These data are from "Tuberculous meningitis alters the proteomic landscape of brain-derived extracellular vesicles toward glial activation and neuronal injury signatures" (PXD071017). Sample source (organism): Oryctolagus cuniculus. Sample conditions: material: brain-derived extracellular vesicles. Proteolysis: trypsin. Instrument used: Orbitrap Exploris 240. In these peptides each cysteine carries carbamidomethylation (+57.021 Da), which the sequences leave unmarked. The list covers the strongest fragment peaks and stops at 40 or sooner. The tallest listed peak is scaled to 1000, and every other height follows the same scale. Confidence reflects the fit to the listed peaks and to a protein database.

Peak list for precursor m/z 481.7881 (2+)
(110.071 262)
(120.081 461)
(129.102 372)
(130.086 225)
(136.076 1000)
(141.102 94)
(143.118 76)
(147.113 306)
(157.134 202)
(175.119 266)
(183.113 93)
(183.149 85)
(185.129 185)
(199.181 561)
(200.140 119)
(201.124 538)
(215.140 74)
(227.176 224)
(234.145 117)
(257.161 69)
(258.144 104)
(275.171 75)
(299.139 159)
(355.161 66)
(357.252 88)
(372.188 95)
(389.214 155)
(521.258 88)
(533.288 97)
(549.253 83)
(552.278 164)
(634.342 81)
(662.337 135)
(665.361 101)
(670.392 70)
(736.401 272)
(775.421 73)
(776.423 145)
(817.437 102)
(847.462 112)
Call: LLALYNQK [confident, 99%]
Formula: C45H75N11O12
Calculated mass: 961.5597 Da
Mass error: +2.1 ppm
Explained intensity: 55%
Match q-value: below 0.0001
Source protein: Vesicle amine transport 1 like (VAT1L, A0A5F9CT56)
Protein positions: 338-345
Stretches of unproven order: none
Peak assignments:
(110.071 262) = ?
(120.081 461) = ?
(129.102 372) = y1-H2O
(130.086 225) = y1-NH3
(136.076 1000) = Y immonium
(141.102 94) = ?
(143.118 76) = ?
(147.113 306) = y1
(157.134 202) = int LA-CO
(175.119 266) = ?
(183.113 93) = ?
(183.149 85) = ?
(185.129 185) = int LA
(199.181 561) = a2
(200.140 119) = ?
(201.124 538) = ?
(215.140 74) = ?
(227.176 224) = b2
(234.145 117) = ?
(257.161 69) = y2-H2O
(258.144 104) = y2-NH3
(275.171 75) = y2
(299.139 159) = ?
(355.161 66) = ?
(357.252 88) = ?
(372.188 95) = y3-NH3
(389.214 155) = y3
(521.258 88) = ?
(533.288 97) = ?
(549.253 83) = ?
(552.278 164) = y4
(634.342 81) = ?
(662.337 135) = ?
(665.361 101) = y5
(670.392 70) = b6-H2O
(736.401 272) = y6
(775.421 73) = ?
(776.423 145) = ?
(817.437 102) = ?
(847.462 112) = ?